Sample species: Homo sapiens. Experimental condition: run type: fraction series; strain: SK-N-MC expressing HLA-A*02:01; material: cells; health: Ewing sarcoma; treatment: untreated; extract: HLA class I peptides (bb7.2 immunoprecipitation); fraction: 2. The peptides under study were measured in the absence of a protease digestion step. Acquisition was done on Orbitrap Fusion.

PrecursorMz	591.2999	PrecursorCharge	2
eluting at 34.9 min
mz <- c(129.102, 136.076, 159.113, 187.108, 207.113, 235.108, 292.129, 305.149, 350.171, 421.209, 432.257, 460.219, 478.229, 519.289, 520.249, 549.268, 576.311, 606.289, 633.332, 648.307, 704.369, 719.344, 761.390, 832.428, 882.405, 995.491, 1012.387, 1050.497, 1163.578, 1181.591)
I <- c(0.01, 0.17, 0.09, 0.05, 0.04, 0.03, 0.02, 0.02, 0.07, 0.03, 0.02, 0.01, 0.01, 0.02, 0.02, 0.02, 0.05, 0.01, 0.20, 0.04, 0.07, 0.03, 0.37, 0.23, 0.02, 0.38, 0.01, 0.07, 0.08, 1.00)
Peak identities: y(4) (432.257), y(5) +S (519.289), y(6) +G (576.311), y(7) +G (633.332), y(8) +A (704.369), y(9) +G (761.390), y(10) +A (832.428), y(11) +Y (995.491), b(2) +SV (187.108), b(3) +Y (350.171), b(4) +A (421.209), b(5) +G (478.229), b(6) +A (549.268), b(7) +G (606.289), b(12) (1050.497), b(5)-H2O (460.219), a(2) (159.113), precursor (1181.591), int. YA-CO (207.113), int. YA (235.108), int. YAG (292.129), Y immonium (136.076)
First choice: SVYAGAGGSGSRI
Match confidence: confident
Calculated mass: 1180.5836 Da | Precursor error: +1.4 ppm | Bond coverage: 9 of 12 | Species: Homo sapiens | Precursor neutral mass: 1180.585 Da | Order not shown by the fragments: S1-V2, G10-R12